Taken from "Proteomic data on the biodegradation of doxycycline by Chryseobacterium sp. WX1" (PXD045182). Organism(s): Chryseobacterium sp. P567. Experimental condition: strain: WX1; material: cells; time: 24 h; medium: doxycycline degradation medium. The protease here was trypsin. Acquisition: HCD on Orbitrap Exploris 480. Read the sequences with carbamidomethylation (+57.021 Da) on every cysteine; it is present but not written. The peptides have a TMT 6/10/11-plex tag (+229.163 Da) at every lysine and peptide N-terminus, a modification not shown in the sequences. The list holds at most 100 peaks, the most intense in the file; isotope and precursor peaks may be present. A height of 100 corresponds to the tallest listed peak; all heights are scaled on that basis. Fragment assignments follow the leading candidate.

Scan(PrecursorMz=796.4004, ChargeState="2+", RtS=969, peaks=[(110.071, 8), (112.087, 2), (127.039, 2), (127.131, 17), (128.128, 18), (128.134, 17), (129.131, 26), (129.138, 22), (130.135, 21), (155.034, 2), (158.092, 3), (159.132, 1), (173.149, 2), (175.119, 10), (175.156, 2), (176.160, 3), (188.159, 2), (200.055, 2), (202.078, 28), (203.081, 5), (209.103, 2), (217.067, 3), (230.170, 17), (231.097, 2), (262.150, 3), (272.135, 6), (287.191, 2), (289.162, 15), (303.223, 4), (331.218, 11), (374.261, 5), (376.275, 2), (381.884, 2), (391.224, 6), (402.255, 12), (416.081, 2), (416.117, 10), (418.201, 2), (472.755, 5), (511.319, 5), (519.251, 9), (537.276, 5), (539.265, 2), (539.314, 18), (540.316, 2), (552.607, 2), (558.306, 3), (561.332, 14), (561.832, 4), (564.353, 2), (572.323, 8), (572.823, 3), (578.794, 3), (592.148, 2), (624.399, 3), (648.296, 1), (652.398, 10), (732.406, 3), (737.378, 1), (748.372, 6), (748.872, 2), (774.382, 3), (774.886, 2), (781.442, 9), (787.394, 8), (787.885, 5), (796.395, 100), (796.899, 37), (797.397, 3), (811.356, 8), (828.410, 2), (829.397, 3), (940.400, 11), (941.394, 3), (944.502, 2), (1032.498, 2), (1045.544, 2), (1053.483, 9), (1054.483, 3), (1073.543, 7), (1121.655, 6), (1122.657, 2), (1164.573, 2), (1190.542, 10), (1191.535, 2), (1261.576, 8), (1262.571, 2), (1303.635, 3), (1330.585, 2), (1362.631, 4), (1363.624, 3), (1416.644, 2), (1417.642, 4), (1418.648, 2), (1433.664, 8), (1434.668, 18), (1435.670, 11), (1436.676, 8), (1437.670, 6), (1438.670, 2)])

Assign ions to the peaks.
110.071 (imm. H), 112.087 (imm. R-NH3), 127.131 (reporter ion), 128.128 (reporter ion), 128.134 (reporter ion), 129.131 (reporter ion), 129.138 (reporter ion), 130.135 (reporter ion), 158.092 (y1-NH3), 175.119 (y1), 209.103 (int(AH)), 230.170 (cleaved tag), 231.097 (int(ET)), 272.135 (y2-NH3), 289.162 (y2), 303.223 (a1), 331.218 (b1), 374.261 (a2), 391.224 (b5++), 402.255 (b2), 418.201 (y3), 472.755 (b6++), 511.319 (a3), 519.251 (y4), 537.276 (b7++), 539.314 (b3), 540.316 (b3 isotope), 578.794 (b8-H2O++), 624.399 (a4), 648.296 (y5), 652.398 (b4), 781.442 (b5), 787.394 (p-H2O++), 787.885 (p-NH3++), 796.395 (p++), 796.899 (p++ isotope), 797.397 (p++ 2nd isotope), 811.356 (y6), 940.400 (y7), 944.502 (b6), 1045.544 (a7), 1053.483 (y8), 1054.483 (y8 isotope), 1073.543 (b7), 1190.542 (y9), 1261.576 (y10), 1262.571 (y10 isotope), 1303.635 (b9)

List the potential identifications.
TAHIEYETENR (confidence 99%)

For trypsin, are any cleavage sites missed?
Count: 0.

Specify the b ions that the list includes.
b1, b2, b3, b4, b5, b6, b7 and b9.

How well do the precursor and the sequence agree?
Theoretical m/z 796.3993; mass error +1.4 ppm.

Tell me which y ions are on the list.
y1, y2, y3, y4, y5, y6, y7, y8, y9 and y10.